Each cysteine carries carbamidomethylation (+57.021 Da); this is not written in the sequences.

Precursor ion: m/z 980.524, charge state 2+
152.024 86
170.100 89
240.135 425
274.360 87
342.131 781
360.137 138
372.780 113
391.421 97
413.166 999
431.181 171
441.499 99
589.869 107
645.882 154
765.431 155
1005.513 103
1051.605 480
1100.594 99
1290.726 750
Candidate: (+42.01)-SETAPAAPAAPAPAEKTPIK [60%]; alternatively another sequence or form [40%]
Neutral mass: 1959.033 Da
Peak labels: 360.137: b_3, 413.166: b_4-18, 765.431: y_16(2+), 1051.605: y_10, 1290.726: y_13

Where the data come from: Biological source: Rattus norvegicus. Experimental condition: treatment: vehicle (DMSO); dose: 0 µM (1% DMSO); time: 24 h. Proteins were proteolysed with trypsin. Data were collected on Q Exactive.